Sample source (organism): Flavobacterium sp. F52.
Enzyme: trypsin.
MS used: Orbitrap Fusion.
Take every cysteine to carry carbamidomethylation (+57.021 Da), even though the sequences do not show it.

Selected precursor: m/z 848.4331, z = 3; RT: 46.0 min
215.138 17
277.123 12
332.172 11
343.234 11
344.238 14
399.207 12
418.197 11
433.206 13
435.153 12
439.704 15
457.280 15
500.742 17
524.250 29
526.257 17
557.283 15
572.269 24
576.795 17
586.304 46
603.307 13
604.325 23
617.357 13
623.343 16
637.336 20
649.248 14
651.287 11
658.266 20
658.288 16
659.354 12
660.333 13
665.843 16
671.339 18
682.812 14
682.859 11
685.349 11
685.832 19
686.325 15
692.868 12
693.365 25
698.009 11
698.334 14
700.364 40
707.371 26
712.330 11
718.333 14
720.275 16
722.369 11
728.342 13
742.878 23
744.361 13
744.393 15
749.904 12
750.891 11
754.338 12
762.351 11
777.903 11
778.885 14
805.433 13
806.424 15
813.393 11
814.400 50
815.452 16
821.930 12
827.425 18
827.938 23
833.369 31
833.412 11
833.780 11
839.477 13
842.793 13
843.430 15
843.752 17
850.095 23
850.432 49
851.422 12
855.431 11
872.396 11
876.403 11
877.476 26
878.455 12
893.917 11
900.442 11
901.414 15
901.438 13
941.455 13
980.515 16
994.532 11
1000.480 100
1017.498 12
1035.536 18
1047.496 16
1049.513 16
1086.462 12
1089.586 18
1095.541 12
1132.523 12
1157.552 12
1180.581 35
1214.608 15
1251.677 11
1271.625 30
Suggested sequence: TLINGFDDVALLGTIWNNENPVK
How sure: 0.90
PTMs: none
Chemical formula: C115H179N29O36
Calculated monoisotopic mass: 2542.3068 Da
Mass error: -11.5 ppm
Share of listed intensity explained: 21%
Backbone bonds with an ion: 11 of 22
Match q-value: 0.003
Observed mass: 2542.277 Da
Residues the ladder does not order: T1-L2, I3-D8, V9-L11, N18-E19, P21-K23
Peak identities: 1000.480 = y8; 814.400 = y7; 700.364 = y6; 1271.625 = y11; 215.138 = b2; 500.742 = y8²⁺; 1214.608 = y10; 557.283 = y9²⁺; 457.280 = y4; 744.361 = b7-NH3; 692.868 = y12²⁺; 1095.541 = y9-H2O; 343.234 = y3; 876.403 = b8